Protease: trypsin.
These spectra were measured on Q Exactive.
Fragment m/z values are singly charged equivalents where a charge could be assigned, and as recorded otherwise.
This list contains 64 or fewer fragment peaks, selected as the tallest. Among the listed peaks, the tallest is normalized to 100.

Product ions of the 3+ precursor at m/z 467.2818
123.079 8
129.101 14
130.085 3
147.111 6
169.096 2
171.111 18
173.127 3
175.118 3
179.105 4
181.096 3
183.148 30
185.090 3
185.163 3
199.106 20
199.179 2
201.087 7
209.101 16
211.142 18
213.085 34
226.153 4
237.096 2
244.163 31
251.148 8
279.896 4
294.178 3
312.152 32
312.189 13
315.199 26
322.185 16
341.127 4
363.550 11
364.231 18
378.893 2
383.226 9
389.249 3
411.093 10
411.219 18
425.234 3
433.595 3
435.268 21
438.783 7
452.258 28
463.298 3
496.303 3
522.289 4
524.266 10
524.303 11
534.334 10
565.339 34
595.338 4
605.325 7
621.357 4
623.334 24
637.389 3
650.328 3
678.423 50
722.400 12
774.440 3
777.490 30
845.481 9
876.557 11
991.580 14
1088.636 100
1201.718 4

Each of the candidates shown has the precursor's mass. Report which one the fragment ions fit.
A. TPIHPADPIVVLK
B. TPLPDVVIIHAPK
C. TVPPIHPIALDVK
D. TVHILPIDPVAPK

The peptide is TPLPDVVIIHAPK (B). A count of matched b and y ions gives 5 for A, 18 for B, 1 for C and 3 for D.

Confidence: 99%
Fragment annotation:
| m/z | ion |
|---|---|
| 129.101 | y1-H2O |
| 130.085 | y1-NH3 |
| 147.111 | y1 |
| 169.096 | int AP |
| 171.111 | a2 |
| 181.096 | b2-H2O |
| 183.148 | int PL-CO |
| 185.090 | int PD-CO |
| 199.106 | b2 |
| 209.101 | int HA |
| 211.142 | int PL |
| 213.085 | int PD |
| 226.153 | y2-H2O |
| 244.163 | y2 |
| 251.148 | int IH |
| 294.178 | b3-H2O |
| 312.152 | int PDV |
| 312.189 | b3 |
| 315.199 | y3 |
| 322.185 | int IHA |
| 363.550 | y10 3+ |
| 364.231 | int IIH |
| 389.249 | y7 2+ |
| 411.219 | int PDVV |
| 425.234 | int LPDV |
| 433.595 | y12 3+ |
| 435.268 | int IIHA |
| 438.783 | y8 2+ |
| 452.258 | y4 |
| 463.298 | int VIIH |
| 522.289 | int PLPDV |
| 524.266 | b5 |
| 524.303 | int PDVVI |
| 565.339 | y5 |
| 595.338 | a6 |
| 605.325 | b6-H2O |
| 621.357 | int PLPDVV |
| 623.334 | b6 |
| 637.389 | int PDVVII |
| 678.423 | y6 |
| 722.400 | b7 |
| 777.490 | y7 |
| 876.557 | y8 |
| 991.580 | y9 |
| 1088.636 | y10 |
| 1201.718 | y11 |